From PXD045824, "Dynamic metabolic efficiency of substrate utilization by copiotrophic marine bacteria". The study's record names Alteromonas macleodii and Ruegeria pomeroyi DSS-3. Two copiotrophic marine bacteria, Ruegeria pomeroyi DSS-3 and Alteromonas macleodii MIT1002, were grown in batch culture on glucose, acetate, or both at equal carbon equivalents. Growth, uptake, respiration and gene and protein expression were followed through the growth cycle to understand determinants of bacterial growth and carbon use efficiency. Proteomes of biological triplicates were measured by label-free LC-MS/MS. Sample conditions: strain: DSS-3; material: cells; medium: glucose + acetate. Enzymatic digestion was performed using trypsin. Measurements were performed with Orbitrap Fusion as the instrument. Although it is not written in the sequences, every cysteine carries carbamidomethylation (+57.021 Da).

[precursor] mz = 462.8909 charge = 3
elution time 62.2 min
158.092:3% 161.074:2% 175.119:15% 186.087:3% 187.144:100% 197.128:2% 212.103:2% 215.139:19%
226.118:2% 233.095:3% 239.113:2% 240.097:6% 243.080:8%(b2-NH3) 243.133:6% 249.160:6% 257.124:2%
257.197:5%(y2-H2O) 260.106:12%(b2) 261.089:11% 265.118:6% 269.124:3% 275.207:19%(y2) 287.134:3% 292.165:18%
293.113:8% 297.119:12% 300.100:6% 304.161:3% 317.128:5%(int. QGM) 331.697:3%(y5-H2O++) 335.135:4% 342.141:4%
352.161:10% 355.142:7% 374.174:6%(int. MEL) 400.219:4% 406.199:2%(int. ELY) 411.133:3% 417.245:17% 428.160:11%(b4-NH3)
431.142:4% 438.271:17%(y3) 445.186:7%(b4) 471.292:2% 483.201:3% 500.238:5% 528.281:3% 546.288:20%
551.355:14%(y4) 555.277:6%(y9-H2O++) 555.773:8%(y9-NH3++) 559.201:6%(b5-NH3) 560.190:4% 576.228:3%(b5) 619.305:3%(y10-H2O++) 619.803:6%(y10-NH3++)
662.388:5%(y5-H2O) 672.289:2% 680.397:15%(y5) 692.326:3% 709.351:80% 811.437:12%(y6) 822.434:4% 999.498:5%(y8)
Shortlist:
- MQQGMMELYKK - 99%
Mods: none | Theoretical neutral mass: 1385.6505 Da | Precursor mass error: +0.2 ppm | Matched intensity: 30% | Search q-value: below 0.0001 | Organism: Ruegeria pomeroyi | Observed mass: 1385.651 Da | Stretches of unproven order: M1-Q2
Probable second peptide in the scan: TLYELER (2+), giving y1 175.119, b2 215.139, y2 304.161, y3 417.245, y4 546.288, y5 709.351, y6 822.434